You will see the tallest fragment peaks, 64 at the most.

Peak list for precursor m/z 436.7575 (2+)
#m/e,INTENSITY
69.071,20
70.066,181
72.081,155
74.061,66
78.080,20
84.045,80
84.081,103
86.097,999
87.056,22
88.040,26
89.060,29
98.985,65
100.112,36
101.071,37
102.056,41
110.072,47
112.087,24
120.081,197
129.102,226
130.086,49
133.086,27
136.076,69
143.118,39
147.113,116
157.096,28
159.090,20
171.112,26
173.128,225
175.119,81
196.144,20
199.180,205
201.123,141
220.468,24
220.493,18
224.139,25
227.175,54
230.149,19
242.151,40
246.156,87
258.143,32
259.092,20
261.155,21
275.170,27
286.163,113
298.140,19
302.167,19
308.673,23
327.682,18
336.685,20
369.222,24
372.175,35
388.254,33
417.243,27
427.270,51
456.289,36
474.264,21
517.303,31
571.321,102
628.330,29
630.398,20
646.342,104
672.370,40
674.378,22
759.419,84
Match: ILEELQK - 70%; else IIEEIQK - 25%
Measured neutral mass: 871.500 Da
Interpreted peaks (best match): imm E-H2O = 84.05, imm K-NH3 = 84.08, imm L/I = 86.10, imm Q = 101.07, imm E = 102.06, y1-H2O = 129.10, y1-NH3 = 130.09, y1 = 147.11, a2 = 199.18, b2 = 227.18, y2-NH3 = 258.14, y2 = 275.17, internal-LEE = 372.18, y3 = 388.25, y4 = 517.30, y5-H2O = 628.33, y5 = 646.34, y6 = 759.42

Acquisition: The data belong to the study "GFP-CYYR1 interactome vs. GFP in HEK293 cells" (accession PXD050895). Species of origin: Homo sapiens. Experimental condition: strain: HEK293; material: cell lysate; extract: GFP-Trap affinity pull-down. The sample was digested using trypsin. The instrument was Q Exactive HF-X, and the fragmentation method was HCD.